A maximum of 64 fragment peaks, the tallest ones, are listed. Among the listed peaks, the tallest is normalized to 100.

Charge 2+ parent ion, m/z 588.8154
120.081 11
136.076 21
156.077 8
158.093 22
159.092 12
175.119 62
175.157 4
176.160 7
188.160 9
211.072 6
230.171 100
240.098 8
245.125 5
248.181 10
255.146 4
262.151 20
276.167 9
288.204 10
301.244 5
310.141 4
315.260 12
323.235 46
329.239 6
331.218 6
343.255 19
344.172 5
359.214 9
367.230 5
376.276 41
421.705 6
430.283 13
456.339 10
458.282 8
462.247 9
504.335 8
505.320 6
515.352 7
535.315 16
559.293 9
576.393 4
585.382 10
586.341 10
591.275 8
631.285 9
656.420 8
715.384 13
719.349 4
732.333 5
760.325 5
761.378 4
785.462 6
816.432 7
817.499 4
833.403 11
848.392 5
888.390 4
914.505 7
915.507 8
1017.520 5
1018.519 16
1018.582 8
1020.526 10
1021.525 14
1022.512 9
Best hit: (tmt)-VEQETWR 0.99
Elemental formula: C49[13C]4H82N13[15N]O16 | Calculated monoisotopic mass: 1175.6138 Da | Precursor error: +2.1 ppm | Organism: Mus musculus
Labelled peaks:
120.081 11 ?
136.076 21 ?
156.077 8 ?
158.093 22 y1-NH3
159.092 12 immonium W
175.119 62 y1
175.157 4 ?
176.160 7 ?
188.160 9 ?
211.072 6 ?
230.171 100 intact tag
240.098 8 ?
245.125 5 ?
248.181 10 ?
255.146 4 ?
262.151 20 ?
276.167 9 ?
288.204 10 ?
301.244 5 a1
310.141 4 ?
315.260 12 ?
323.235 46 ?
329.239 6 b1
331.218 6 ?
343.255 19 ?
344.172 5 y2-NH3
359.214 9 ?
367.230 5 ?
376.276 41 ?
421.705 6 ?
430.283 13 a2
456.339 10 ?
458.282 8 b2
462.247 9 y3
504.335 8 ?
505.320 6 ?
515.352 7 ?
535.315 16 ?
559.293 9 ?
576.393 4 ?
585.382 10 ?
586.341 10 b3
591.275 8 ?
631.285 9 ?
656.420 8 ?
715.384 13 b4
719.349 4 y5
732.333 5 ?
760.325 5 ?
761.378 4 ?
785.462 6 ?
816.432 7 b5
817.499 4 ?
833.403 11 ?
848.392 5 y6
888.390 4 ?
914.505 7 ?
915.507 8 ?
1017.520 5 ?
1018.519 16 ?
1018.582 8 ?
1020.526 10 ?
1021.525 14 ?
1022.512 9 ?
Likely interfering peptide: (tmt)-IIEAEESR, charge 2, m/z 588.33; its peaks: 262.15 y2 | 456.34 b2 | 585.38 b3 | 591.28 y5 | 656.42 b4 | 785.46 b5 | 833.40 y7 | 914.51 b6

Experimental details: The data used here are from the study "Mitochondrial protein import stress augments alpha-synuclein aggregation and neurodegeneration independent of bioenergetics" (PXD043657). Sample from Mus musculus. Sample conditions: material: spinal cord, Triton X-100 insoluble fraction; extract: 0.5% Triton X-100 insoluble fraction. Protease used: trypsin. Acquisition instrument: Orbitrap Fusion Lumos.